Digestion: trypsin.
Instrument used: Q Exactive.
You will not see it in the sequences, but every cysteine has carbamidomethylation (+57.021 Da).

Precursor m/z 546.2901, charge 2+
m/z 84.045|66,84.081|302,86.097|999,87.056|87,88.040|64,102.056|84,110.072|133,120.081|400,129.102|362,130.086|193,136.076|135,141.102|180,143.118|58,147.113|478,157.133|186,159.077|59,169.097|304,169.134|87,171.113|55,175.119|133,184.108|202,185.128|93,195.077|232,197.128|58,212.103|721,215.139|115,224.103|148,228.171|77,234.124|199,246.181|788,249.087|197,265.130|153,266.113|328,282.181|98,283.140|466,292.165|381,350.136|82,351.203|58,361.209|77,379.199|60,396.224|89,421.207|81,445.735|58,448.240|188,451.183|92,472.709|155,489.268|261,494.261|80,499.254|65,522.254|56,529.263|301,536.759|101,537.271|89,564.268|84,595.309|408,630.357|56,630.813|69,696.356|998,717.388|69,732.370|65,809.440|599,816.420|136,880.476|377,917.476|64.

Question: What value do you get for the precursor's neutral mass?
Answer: Take the m/z, subtract 1.00728, multiply what remains by 2, and you get 1090.566 Da.

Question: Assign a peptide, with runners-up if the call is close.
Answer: NPAITFSDVK
Match confidence: secure

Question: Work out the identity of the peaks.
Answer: immonium K-NH3 = 84.081, immonium L/I = 86.097, a1 = 87.056, immonium D = 88.040, immonium F = 120.081, y1-H2O = 129.102, y1-NH3 = 130.086, PA-CO internal = 141.102, y1 = 147.113, AI-CO internal = 157.133, PA internal = 169.097, a2 = 184.108, AI internal = 185.128, b2-NH3 = 195.077, IT-H2O internal = 197.128, b2 = 212.103, IT internal = 215.139, y2-H2O = 228.171, y2 = 246.181, b3-H2O = 265.130, b3-NH3 = 266.113, PAI internal = 282.181, b3 = 283.140, FSD internal = 350.136, y3 = 361.209, b4-NH3 = 379.199, b4 = 396.224, y4 = 448.240, TFSD internal = 451.183, y9^2 = 489.268, y5 = 595.309, y6 = 696.356, y7 = 809.440, y8 = 880.476

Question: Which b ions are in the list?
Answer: b2, b3 and b4.